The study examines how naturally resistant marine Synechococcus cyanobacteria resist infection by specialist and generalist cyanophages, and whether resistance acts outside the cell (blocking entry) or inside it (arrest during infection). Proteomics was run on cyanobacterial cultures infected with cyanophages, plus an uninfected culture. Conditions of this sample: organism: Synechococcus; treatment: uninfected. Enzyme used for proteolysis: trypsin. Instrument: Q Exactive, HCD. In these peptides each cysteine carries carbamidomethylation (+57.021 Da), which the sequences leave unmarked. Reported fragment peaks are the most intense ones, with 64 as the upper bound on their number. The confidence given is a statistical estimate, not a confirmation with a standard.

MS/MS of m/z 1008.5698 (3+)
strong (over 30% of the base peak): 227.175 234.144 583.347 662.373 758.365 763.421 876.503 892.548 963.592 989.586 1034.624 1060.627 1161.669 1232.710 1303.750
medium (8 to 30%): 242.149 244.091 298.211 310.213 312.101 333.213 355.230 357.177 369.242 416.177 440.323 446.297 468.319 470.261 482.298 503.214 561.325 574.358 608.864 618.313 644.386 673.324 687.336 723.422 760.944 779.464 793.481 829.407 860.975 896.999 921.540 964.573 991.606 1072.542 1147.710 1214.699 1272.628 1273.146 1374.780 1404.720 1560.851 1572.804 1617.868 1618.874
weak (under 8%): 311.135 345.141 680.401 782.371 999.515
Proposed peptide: LLAGLDPLVAALSATGGEAAATAILTTDLVSK
Est. probability: 99%
Other possibilities: none found
Modifications: none
Monoisotopic mass: 3022.6802 Da
Intensity explained: 74%
Bonds covered: 26 of 31
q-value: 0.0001
Order taken from the database: S13-T15, G17-E18, S31-K32
Matched peaks: {"227.175": "b2", "234.144": "y2", "242.149": "int. LAG", "244.091": "int. GGE", "298.211": "b3", "310.213": "int. PLV", "333.213": "y3", "345.141": "int. TGGE", "355.230": "b4", "357.177": "int. AGLD", "440.323": "a5", "446.297": "y4", "468.319": "b5", "561.325": "y5", "583.347": "b6", "662.373": "y6", "680.401": "b7", "763.421": "y7", "793.481": "b8", "876.503": "y8", "892.548": "b9", "963.592": "b10", "989.586": "y9", "1034.624": "b11", "1060.627": "y10", "1147.710": "b12", "1161.669": "y11", "1214.699": "y12-H2O", "1232.710": "y12", "1303.750": "y13", "1374.780": "y14", "1560.851": "y16", "1617.868": "y17", "1618.874": "y17 iso1"}